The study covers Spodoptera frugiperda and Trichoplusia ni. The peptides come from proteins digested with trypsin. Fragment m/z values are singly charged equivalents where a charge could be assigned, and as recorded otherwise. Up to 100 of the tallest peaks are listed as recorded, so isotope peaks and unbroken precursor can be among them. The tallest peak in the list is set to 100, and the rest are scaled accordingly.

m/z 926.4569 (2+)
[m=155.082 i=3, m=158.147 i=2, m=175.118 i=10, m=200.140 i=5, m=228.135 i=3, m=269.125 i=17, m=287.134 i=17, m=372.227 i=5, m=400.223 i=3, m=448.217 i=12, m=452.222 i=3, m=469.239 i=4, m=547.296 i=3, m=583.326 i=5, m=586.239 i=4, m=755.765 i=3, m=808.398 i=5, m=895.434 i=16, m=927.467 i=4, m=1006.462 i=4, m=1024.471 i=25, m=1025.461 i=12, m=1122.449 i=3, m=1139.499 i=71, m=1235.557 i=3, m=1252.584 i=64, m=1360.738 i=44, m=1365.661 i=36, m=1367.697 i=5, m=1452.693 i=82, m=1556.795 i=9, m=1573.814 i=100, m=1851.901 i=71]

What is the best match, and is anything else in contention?
- ATNISLLDESFNVSGER [99%]

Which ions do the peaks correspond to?
b2-H2O = 155.082; y1 = 175.118; int. NI-CO = 200.140; int. NI = 228.135; b3-H2O = 269.125; b3 = 287.134; a4 = 372.227; b4 = 400.223; y4 = 448.217; b5-H2O = 469.239; y7 = 808.398; y8 = 895.434; y9-H2O = 1006.462; y9 = 1024.471; y10-NH3 = 1122.449; y10 = 1139.499; y11-NH3 = 1235.557; y11 = 1252.584; y12 = 1365.661; y13 = 1452.693; precursor = 1851.901